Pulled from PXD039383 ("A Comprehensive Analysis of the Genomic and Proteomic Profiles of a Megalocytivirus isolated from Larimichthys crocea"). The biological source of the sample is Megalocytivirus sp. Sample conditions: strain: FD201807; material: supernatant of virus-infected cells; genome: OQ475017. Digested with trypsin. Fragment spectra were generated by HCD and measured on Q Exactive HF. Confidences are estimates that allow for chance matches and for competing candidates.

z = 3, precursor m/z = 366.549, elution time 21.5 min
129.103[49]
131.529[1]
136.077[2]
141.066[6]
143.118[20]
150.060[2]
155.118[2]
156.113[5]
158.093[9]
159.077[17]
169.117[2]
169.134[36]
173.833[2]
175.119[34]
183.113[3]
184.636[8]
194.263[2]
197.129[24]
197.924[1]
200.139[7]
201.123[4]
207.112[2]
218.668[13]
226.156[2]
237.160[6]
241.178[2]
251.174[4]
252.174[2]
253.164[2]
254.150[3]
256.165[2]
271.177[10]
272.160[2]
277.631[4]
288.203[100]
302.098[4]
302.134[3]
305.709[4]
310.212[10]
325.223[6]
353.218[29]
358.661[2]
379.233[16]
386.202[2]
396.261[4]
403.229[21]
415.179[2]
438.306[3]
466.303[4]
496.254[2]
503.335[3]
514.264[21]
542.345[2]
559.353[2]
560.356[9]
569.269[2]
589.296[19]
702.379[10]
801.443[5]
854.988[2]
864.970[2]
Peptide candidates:
- AKPVLE[+57.0215]DLR	0.75
Measured neutral mass: 1096.625 Da
Fragment matches: {"288.203": "y2", "169.134": "internal-PV-CO", "175.119": "y1", "197.129": "internal-PV", "403.229": "y3", "589.296": "y4", "379.233": "b4-NH3", "271.177": "y2-NH3", "702.379": "y5", "310.212": "internal-PVL", "158.093": "y1-NH3", "200.139": "b2", "325.223": "internal-KPV", "801.443": "y6", "396.261": "b4", "302.098": "internal-E[+57.0215]D", "438.306": "internal-KPVL", "183.113": "b2-NH3", "226.156": "internal-KP", "386.202": "y3-NH3", "415.179": "internal-LE[+57.0215]D"}